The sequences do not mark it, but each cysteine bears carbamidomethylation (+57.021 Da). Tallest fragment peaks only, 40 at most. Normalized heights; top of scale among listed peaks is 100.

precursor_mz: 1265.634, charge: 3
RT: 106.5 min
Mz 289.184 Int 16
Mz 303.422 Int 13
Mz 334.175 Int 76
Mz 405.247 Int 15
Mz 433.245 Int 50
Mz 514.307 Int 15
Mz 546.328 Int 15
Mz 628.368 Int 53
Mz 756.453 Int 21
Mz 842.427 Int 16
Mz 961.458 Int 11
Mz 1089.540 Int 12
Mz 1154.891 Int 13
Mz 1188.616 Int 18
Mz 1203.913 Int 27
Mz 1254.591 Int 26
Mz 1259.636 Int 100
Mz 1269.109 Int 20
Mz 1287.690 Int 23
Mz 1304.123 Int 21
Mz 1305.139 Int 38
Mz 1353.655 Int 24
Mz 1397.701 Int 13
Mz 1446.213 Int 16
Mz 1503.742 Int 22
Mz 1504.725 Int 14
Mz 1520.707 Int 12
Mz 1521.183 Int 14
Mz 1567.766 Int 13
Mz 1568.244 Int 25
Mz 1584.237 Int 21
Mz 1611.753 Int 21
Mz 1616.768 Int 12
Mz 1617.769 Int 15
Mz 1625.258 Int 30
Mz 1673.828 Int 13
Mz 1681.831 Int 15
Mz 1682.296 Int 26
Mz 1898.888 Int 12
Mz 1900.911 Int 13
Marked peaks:
289.184: y3
628.368: y6
756.453: y7
1898.888: y17
1254.591: y22(2+)
1304.123: y23(2+)
1353.655: y24(2+)
1446.213: y26(2+)
1567.766: y28(2+)
1625.258: y29(2+)
1681.831: y30(2+)
334.175: b3
433.245: b4
546.328: b5
961.458: b9
1089.540: b10
1188.616: b11
1287.690: b12
1584.237: b28(2+)
1616.768: y29-17(2+)
405.247: a4
1259.636: precursor-18(3+)
Putative peptide: SVFVLDENGKVVFAEYVSEATNHPNYEKPIEAAK
ID confidence: strong
Modified residues: none | Formula: C172H260N42O55 | Theoretical neutral mass: 3793.8839 Da | Intensity explained: 65% | Bond coverage: 13 of 33 | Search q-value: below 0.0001 | Protein: Thiol peroxidase (tpx, A0ABM5M002) | Species: Bacillus atrophaeus | Neutral mass: 3793.880 Da | Order not fixed by the main ion series: S1-F3, E7-N8, F13-V17, S18-E27, P29-E31, A32-K34

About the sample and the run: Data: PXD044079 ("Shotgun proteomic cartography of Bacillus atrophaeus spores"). The sample is from Bacillus atrophaeus ATCC 9372. Sample details: strain: ATCC 9372; material: spores; extract: SDS-PAGE single band, trypsin digest. The proteins underwent trypsin digestion. Tandem mass spectra were obtained on Q Exactive HF.